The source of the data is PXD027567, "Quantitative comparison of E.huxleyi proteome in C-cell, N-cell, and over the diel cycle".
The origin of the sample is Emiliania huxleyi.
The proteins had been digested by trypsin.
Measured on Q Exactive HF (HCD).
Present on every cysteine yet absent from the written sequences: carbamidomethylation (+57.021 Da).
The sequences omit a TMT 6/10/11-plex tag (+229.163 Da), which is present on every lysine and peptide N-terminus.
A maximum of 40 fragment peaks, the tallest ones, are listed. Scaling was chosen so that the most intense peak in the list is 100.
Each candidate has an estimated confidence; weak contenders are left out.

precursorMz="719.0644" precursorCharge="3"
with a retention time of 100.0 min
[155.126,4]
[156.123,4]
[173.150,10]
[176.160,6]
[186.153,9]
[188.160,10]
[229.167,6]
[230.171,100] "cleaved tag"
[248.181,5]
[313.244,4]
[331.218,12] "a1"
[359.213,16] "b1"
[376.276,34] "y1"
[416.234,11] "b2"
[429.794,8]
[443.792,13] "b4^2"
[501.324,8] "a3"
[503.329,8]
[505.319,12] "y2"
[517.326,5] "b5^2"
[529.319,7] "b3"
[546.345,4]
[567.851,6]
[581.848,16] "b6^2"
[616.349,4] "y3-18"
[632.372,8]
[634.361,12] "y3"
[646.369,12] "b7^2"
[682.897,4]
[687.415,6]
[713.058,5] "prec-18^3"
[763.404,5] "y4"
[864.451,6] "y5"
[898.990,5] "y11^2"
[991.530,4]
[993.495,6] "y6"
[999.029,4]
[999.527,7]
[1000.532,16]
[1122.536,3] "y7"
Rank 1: EGLKFEETEEEK
Certainty: high, 99%
Precursor error: +2.3 ppm
Order not shown by the fragments: none